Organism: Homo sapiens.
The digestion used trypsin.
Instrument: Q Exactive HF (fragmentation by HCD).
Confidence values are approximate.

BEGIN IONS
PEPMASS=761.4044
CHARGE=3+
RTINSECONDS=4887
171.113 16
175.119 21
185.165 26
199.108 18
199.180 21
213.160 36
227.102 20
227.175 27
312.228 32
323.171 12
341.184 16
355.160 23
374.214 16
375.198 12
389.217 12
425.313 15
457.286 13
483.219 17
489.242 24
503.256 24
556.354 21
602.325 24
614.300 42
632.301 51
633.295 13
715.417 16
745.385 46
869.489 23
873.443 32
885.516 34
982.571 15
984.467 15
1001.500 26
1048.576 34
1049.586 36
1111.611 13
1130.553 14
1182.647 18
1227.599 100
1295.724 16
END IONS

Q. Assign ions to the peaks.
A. 175.119 (y1 +R), 374.214 (y3 +AQ), 503.256 (y4 +E), 632.301 (y5 +E), 745.385 (y6 +L), 873.443 (y7 +Q), 1001.500 (y8 +Q), 1130.553 (y9 +E), 1227.599 (y10 +P), 614.300 (y10^2+), 213.160 (b2 +IV), 312.228 (b3 +V), 425.313 (b4 +L), 556.354 (b5 +M), 984.467 (y8-NH3), 185.165 (a2), 199.108 (int. PE-CO), 227.102 (int. PE), 355.160 (int. PEQ), 457.286 (int. VLML), 483.219 (int. PEQQ)

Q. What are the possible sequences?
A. IVVLMLTGEVPEQQLEEAQR (high)

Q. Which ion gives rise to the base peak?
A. The peak at m/z 1227.599 is y10: the last 10 residues (PEQQLEEAQR), charge 1+.

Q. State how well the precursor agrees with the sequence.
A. m/z calculated: 761.4069. Resulting error: -3.2 ppm.

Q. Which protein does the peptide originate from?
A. Collagen alpha-3(VI) chain (COL6A3, P12111), residues 2738 to 2757.

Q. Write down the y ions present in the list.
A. y1, y3, y4, y5, y6, y7, y8, y9 and y10.